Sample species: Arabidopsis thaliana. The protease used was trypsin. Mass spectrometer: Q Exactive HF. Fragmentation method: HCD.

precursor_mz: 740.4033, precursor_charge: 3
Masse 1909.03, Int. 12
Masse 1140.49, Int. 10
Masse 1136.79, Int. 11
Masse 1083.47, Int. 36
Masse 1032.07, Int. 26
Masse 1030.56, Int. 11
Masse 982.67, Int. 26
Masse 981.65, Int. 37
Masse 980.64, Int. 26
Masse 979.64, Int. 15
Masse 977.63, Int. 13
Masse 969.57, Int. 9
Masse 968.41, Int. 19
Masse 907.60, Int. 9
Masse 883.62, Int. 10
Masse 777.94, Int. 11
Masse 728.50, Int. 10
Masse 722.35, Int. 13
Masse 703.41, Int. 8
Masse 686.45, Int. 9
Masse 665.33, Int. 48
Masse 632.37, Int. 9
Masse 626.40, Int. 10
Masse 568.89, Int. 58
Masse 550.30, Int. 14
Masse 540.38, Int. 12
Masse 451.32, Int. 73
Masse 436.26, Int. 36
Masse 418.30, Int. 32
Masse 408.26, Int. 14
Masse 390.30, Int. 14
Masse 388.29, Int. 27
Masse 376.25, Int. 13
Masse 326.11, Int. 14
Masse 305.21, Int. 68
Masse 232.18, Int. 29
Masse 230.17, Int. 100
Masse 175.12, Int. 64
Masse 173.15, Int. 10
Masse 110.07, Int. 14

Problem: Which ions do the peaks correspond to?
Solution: 451.32 (y1+), 305.21 (cleaved tag), 568.89 (y5++), 665.33 (b3+), 436.26 (b1+), 968.41 (b6+), 550.30 (b2+), 408.26 (a1+), 722.35 (b4+), 540.38 (y4++), 777.94 (y9++), 883.62 (y2+), 626.40 (y6++), 686.45 (int GPVK[+304.2071])

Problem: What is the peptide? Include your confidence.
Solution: [+304.2071]-MNDGMDDGPVK[+304.2071]K[+304.2071] (high, 99%)

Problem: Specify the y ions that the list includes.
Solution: y1, y2, y4, y5, y6 and y9.

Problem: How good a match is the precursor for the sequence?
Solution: The computed m/z is 740.4042; the error is therefore -1.2 ppm.

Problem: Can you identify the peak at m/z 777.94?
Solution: The ion observed at m/z 777.94 is y9++. It represents the last 9 residues (GMDDGPVKK), charge 2+.

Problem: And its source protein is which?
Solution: ABC transporter F family member 3 (ABCF3, Q8H0V6), residues 98 to 109; number of other genes with the same peptide: 2.